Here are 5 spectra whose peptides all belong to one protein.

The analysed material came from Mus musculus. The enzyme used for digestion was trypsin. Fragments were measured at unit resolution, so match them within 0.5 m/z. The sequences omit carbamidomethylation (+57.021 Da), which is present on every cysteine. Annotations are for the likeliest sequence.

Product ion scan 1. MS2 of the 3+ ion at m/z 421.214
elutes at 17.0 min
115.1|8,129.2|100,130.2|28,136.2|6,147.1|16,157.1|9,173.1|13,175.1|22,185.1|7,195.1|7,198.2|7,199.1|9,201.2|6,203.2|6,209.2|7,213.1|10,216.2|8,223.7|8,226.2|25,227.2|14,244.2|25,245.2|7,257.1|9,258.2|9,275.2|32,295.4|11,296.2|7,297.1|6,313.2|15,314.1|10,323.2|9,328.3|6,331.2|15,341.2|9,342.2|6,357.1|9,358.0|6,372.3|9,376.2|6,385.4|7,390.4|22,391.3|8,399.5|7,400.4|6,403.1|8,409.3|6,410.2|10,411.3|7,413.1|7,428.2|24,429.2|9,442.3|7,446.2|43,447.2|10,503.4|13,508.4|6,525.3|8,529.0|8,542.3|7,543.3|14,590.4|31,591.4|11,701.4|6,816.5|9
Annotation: 129.2 is y1-H2O+, 147.1 is y1+, 175.1 is a2+, 185.1 is b2-H2O+, 203.2 is b2+, 223.7 is b4++, 275.2 is y2+, 313.2 is b3-H2O+, 331.2 is b3+, 390.4 is y3+, 391.3 is y3+ isotope, 446.2 is b4+, 447.2 is b4+ isotope, 503.4 is y4+, 525.3 is b5-H2O+, 543.3 is b5+, 590.4 is y5+, 591.4 is y5+ isotope, 816.5 is y7+
Leading candidate: DSKDPESLDKK
Chance of being right: 99%

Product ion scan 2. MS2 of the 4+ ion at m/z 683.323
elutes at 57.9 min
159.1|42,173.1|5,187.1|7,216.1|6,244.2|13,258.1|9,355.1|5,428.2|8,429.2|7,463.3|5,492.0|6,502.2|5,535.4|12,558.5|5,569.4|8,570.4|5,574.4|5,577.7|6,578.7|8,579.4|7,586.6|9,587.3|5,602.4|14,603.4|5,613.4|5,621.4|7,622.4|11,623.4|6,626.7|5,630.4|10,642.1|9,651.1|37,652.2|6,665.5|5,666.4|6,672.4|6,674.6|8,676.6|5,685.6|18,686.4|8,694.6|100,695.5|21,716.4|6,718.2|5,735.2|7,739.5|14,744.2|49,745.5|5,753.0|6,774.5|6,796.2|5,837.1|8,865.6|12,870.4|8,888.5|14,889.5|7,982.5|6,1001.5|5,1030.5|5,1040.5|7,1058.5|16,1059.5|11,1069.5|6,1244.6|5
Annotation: 159.1 is imm W, 428.2 is b4+, 535.4 is y10++, 578.7 is y11++, 602.4 is y5+, 603.4 is y5+ isotope, 622.4 is y12++, 651.1 is y13++, 672.4 is b6+, 685.6 is y14-H2O++, 694.6 is y14++, 739.5 is y6+, 744.2 is y15++, 837.1 is y16++, 865.6 is y17++, 870.4 is b8-H2O+, 888.5 is b8+, 889.5 is b8+ isotope, 982.5 is y9+, 1001.5 is b9+, 1040.5 is b10-H2O+, 1058.5 is b10+, 1059.5 is b10+ isotope, 1069.5 is y10+, 1244.6 is b11+
Leading candidate: LGPCPFSELGWVSGSSSGGEHGNQRK
Chance of being right: 99%

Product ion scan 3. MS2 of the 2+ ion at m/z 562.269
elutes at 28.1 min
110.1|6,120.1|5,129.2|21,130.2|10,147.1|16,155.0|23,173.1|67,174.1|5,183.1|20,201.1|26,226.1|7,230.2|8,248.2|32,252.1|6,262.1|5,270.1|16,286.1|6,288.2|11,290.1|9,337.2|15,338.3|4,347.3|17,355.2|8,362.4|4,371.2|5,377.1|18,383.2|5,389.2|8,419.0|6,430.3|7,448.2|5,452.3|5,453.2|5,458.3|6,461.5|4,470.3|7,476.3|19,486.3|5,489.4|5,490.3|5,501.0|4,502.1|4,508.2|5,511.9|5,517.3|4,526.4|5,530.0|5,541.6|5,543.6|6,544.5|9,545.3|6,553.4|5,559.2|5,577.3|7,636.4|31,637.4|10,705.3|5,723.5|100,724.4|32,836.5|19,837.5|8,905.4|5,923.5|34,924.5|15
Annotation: 129.2 is y1-H2O+, 147.1 is y1+, 173.1 is a2+, 183.1 is b2-H2O+, 201.1 is b2+, 230.2 is y2-H2O+, 248.2 is y2+, 270.1 is b3-H2O+, 288.2 is b3+, 347.3 is y3+, 383.2 is b4-H2O+, 458.3 is y4-H2O+, 470.3 is b5-H2O+, 476.3 is y4+, 553.4 is p-H2O++, 636.4 is y5+, 637.4 is y5+ isotope, 705.3 is y6-H2O+, 723.5 is y6+, 724.4 is y6+ isotope, 836.5 is y7+, 837.5 is y7+ isotope, 905.4 is y8-H2O+, 923.5 is y8+, 924.5 is y8+ isotope
Leading candidate: EASLSCEVTK
Chance of being right: 99%

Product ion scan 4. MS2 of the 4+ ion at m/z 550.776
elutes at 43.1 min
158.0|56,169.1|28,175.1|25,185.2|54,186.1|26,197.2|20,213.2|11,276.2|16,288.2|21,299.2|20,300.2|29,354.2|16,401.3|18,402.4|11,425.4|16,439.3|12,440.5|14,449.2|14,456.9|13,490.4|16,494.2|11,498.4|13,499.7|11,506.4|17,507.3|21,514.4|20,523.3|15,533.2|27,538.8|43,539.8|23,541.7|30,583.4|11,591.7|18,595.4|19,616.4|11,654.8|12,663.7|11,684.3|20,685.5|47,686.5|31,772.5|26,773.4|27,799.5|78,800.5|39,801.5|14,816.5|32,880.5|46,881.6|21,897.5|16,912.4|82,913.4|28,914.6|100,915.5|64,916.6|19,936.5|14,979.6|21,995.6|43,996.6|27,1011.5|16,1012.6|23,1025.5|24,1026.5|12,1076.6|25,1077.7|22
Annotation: 185.2 is a2+, 213.2 is b2+, 276.2 is y2+, 300.2 is a3+, 490.4 is y8++, 506.4 is b10++, 533.2 is y4+, 538.8 is y9++, 595.4 is y10++, 663.7 is y18+++, 685.5 is b19+++, 880.5 is y7+, 881.6 is y7+ isotope, 979.6 is y8+, 1011.5 is b10+, 1076.6 is y9+
Leading candidate: VLDTHADSGDLPVSLM(ox)KEEK
Chance of being right: 99%

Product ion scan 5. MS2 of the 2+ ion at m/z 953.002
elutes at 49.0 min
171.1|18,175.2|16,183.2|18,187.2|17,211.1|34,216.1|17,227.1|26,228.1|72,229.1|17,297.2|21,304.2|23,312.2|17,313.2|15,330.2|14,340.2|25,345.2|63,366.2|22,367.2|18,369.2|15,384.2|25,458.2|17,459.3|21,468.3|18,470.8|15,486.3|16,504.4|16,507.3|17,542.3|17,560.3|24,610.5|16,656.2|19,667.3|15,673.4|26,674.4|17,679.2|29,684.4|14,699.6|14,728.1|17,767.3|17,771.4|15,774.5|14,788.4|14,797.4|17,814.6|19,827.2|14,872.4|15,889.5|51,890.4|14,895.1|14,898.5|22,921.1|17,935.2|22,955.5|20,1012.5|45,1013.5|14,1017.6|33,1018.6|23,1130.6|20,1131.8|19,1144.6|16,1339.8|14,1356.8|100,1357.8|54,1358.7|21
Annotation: 211.1 is b2-NH3+, 228.1 is b2+, 297.2 is b3-H2O+, 345.2 is y3+, 384.2 is b4-H2O+, 459.3 is y4+, 542.3 is y5-H2O+, 560.3 is y5+, 673.4 is y6+, 771.4 is y7-NH3+, 788.4 is y7+, 872.4 is y8-NH3+, 889.5 is y8+, 890.4 is y8+ isotope, 1017.6 is y9+, 1018.6 is y9+ isotope, 1130.6 is y10+, 1356.8 is y12+, 1357.8 is y12+ isotope
Leading candidate: VQSSFPEIKTDITNPTK
Chance of being right: 99%

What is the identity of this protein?
Microtubule-associated protein (Map4, A0A0G2JFH2).

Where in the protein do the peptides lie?
LGPCPFSELGWVSGSSSGGEHGNQRK (82-107), VQSSFPEIKTDITNPTK (698-714), VLDTHADSGDLPVSLMKEEK (909-928), DSKDPESLDKK (960-970), EASLSCEVTK (987-996).

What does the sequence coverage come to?
84 of 1441 residues covered (6%).